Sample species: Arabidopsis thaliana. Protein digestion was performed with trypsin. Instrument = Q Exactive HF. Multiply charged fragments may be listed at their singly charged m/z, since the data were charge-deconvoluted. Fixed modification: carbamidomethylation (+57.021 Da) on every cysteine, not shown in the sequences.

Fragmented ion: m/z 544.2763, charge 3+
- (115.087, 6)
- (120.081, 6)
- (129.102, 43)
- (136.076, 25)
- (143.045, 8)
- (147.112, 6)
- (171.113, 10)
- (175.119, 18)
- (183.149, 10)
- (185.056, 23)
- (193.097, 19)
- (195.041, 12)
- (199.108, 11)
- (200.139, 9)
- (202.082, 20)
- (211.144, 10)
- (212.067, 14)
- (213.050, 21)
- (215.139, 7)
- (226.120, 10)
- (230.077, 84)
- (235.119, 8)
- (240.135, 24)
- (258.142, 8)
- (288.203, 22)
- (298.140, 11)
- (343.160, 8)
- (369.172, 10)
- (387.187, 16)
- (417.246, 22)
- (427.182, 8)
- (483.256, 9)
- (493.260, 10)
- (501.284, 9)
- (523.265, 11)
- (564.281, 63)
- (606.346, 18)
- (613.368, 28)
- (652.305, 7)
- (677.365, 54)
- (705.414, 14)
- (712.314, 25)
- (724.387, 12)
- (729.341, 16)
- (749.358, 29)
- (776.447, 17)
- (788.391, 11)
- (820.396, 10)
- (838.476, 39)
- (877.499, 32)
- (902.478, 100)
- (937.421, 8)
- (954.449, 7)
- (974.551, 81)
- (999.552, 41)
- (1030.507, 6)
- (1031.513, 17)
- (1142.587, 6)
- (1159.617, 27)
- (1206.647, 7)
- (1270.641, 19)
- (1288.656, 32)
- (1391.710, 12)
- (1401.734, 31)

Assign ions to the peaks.
y1: 175.119
y2: 288.203
y3: 417.246
y4: 564.281
y5: 677.365
y7: 902.478
y8: 1031.513
y9: 1159.617
y10: 1288.656
y11: 1401.734
b2: 230.077
b3: 343.160
b6: 729.341
b8: 954.449
y5-CH4SO: 613.368
y6-NH3: 788.391
y7-CH4SO: 838.476
y9-NH3: 1142.587
y10-H2O: 1270.641
b2-H2O: 212.067
b2-NH3: 213.050
b6-NH3: 712.314
b8-NH3: 937.421
a2: 202.082
internal PQ: 226.120
internal EK-H2O: 240.135
internal EK: 258.142
internal EKE: 387.187
internal KEPQ: 483.256

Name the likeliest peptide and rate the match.
DNLEKEPQIM[+15.9949]ELR
Reliability: 99%

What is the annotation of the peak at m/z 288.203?
That peak, m/z 288.203, is y2: the last 2 residues (LR), charge 1+.

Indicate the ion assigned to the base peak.
Peak at m/z 902.478, assigned y7: the last 7 residues (PQIMELR), charge 1+.

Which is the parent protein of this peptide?
Vacuolar protein-sorting-associated protein 37 homolog 1 (VPS37-1, Q9SCP9), residues 110 to 122 (not unique: other genes encoding it, 2).